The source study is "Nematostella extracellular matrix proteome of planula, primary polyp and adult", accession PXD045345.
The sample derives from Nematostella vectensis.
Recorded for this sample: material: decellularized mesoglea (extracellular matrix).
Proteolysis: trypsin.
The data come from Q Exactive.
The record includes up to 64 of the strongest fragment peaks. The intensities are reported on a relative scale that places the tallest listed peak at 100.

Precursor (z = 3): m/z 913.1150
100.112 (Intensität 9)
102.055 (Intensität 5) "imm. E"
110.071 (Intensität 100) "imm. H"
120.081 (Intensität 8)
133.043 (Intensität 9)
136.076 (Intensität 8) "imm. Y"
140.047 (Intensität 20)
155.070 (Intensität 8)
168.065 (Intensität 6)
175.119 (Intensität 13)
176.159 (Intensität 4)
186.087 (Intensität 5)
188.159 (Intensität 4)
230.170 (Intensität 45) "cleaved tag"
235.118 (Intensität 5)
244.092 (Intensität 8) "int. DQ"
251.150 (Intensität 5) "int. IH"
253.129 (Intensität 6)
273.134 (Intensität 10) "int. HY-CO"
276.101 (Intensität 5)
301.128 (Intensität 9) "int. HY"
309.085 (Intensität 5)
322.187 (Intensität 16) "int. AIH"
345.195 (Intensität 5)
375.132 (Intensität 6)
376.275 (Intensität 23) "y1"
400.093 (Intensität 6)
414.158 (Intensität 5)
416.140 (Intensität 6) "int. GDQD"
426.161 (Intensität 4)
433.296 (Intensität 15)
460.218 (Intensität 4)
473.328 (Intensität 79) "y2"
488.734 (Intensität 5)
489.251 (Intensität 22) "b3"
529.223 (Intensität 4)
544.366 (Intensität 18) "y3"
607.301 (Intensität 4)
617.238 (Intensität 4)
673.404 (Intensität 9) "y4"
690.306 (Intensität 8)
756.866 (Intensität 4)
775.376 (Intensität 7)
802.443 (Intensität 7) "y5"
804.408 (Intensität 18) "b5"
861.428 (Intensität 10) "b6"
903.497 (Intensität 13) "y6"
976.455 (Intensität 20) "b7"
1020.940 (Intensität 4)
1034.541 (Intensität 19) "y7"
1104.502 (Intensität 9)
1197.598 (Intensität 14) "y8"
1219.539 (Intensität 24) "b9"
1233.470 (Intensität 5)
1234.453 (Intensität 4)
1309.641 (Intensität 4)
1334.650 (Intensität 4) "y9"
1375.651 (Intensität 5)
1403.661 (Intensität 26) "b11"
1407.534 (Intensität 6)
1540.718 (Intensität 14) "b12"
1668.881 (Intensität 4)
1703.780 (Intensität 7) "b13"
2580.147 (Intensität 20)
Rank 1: [TMT6plex]-GSDW[Oxidation]LGDQDAIHYMTEEAPK[TMT6plex]
Posterior probability: 75%
Precursor neutral mass: 2736.323 Da